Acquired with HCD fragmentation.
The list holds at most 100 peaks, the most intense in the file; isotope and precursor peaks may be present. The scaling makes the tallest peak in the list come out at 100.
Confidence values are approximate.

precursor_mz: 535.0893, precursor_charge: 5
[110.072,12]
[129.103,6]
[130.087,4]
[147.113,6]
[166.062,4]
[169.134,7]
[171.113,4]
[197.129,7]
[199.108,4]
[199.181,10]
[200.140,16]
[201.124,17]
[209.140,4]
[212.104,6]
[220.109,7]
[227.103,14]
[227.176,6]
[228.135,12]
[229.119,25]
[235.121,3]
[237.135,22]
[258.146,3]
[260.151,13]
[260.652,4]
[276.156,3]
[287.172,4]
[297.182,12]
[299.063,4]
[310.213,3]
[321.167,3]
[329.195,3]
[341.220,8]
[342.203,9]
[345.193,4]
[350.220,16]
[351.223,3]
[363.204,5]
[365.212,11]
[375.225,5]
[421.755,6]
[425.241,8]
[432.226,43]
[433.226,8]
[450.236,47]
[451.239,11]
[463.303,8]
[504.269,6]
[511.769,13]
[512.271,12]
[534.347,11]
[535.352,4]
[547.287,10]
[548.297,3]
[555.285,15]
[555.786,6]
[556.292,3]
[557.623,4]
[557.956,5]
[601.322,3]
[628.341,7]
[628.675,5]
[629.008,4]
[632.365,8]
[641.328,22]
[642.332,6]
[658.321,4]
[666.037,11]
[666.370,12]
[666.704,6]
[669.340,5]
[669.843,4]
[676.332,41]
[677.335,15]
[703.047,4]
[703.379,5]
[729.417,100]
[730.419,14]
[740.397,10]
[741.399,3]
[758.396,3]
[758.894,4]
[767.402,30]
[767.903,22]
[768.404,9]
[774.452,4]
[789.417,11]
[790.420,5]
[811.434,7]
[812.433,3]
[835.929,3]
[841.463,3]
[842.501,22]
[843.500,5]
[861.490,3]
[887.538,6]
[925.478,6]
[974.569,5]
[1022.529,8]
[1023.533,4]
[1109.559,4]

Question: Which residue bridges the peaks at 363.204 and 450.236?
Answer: Here the gap is 87.032, a match for serine (S) with its residue mass of 87.032.

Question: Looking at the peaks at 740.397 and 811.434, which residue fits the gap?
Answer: Taking the difference yields 71.037, in agreement with alanine (A), residue mass 71.037.

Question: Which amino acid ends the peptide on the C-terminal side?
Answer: Lysine, symbol K.

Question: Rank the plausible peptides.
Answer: KAYSPELIVHPVLDSPNAVHEVEK (99%)

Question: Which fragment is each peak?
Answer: 450.236: b4, 432.226: b4-H2O, 676.332: b6, 767.402: y14++, 229.119: internal-LD, 237.135: internal-VH, 767.903: y14++ iso1, 641.328: y5, 201.124: internal-LD-CO, 350.220: internal-IVH, 200.140: b2, 677.335: b6 iso1, 555.285: y10++, 227.103: internal-PE, 511.769: y9++, 512.271: internal-PVLDS, 110.072: immonium H, 666.370: y18+++ iso1, 789.417: b7, 666.037: y18+++, 451.239: b4 iso1, 547.287: b5, 740.397: y6, 199.181: internal-LI-CO, 768.404: y14++ iso2, 463.303: internal-LIVH, 433.226: b4-H2O iso1, 1022.529: y9, 425.241: internal-PVLD, 628.341: y17+++, 811.434: y7, 197.129: internal-PV, 169.134: internal-PV-CO, 925.478: y8, 555.786: y10++ iso1, 129.103: y1-H2O, 227.176: internal-LI, 642.332: y5 iso1, 666.704: y18+++ iso2, 147.113: y1, 212.104: internal-PN, 504.269: y4, 363.204: b3, 628.675: y17+++ iso1, 375.225: y3, 790.420: b7 iso1, 669.340: y12++, 557.956: y15+++ iso1, 1109.559: y10, 171.113: internal-AV, 199.108: internal-PE-CO, 557.623: y15+++, 1023.533: y9 iso1, 658.321: b6-H2O, 130.087: y1-NH3, 345.193: b3-H2O, 758.894: y14-NH3++, 209.140: internal-VH-CO, 629.008: y17+++ iso2, 669.843: y12++ iso1, 276.156: y2, 556.292: y10++ iso2, 310.213: internal-PVL, 741.399: y6 iso1, 758.396: y14-H2O++, 812.433: y7 iso1, 351.223: internal-IVH iso1, 835.929: y15++, 235.121: internal-HP, 321.167: y5++, 258.146: y2-H2O

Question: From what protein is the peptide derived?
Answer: ATP-dependent (S)-NAD(P)H-hydrate dehydratase (NAXD, Q8IW45), residues 117 to 140.

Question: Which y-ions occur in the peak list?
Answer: y1, y2, y3, y4, y5, y6, y7, y8, y9, y10, y12, y14, y15, y17 and y18.